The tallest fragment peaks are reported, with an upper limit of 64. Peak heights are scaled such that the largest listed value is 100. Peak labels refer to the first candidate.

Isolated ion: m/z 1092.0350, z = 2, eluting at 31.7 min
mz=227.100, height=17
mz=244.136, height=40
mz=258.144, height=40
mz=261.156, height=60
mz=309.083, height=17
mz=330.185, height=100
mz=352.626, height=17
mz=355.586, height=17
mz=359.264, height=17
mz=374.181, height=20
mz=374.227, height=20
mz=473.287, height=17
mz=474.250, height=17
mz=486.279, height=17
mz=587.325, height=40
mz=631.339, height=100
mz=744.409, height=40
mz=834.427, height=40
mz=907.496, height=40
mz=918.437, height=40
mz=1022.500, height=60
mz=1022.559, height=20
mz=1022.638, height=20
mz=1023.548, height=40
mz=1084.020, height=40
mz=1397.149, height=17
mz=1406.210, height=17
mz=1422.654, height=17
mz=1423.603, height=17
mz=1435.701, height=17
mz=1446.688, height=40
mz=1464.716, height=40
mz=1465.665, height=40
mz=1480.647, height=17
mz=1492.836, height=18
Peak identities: 261.156 y2, 631.339 y6, 907.496 y8, 1022.500 y9, 1464.716 y13, 918.437 y17++, 1446.688 y13-H2O, 330.185 b3-H2O, 587.325 b6-H2O, 258.144 internal ISG
Suggested sequence: FSISGINDNNVDYLADAINK
Match confidence: probable
Theoretical neutral mass: 2182.0542 Da | Bond coverage: 6 of 19 | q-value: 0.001 | Order not shown by the fragments: F1-I3, S4-N7, D8-V11, Y13-L14, A15-I18, N19-K20

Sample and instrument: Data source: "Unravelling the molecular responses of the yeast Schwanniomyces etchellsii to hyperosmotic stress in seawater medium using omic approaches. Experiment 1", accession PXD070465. Conditions of this sample: organism: Schwanniomyces etchellsii; strain: CECT 11406; material: yeast cells. The enzyme used for digestion was trypsin. MS used: TripleTOF 6600+.